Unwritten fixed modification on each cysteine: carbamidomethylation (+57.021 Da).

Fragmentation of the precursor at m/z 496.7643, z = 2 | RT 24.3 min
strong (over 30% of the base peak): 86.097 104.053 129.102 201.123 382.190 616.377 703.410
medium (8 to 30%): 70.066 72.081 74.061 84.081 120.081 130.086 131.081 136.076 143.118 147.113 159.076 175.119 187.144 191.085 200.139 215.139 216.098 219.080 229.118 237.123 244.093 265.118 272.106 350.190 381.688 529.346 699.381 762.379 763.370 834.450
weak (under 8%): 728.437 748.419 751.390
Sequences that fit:
* GTMSSGALLR	near certain, 99%
Elemental formula: C40H73N13O14S
Calculated mass: 991.5121 Da
Intensity explained: 45%
Backbone bonds with an ion: 5 of 9
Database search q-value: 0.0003
Fragment assignments: y1 = 175.12 | y5 = 529.35 | y6 = 616.38 | y7 = 703.41 | y8 = 834.45 | b2 = 159.08 | b3-H2O = 272.11 | a2 = 131.08 | internal-MS-CO = 191.09 | internal-SGA = 216.10 | internal-MS = 219.08 | imm. T = 74.06 | imm. L/I = 86.10 | imm. M = 104.05

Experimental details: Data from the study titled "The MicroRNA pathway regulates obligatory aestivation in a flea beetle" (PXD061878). Taxon: Psylliodes chrysocephalus. The sample: material: whole body, adult females (pool of 4). Protease for the digest: trypsin. Setup: Q Exactive, HCD.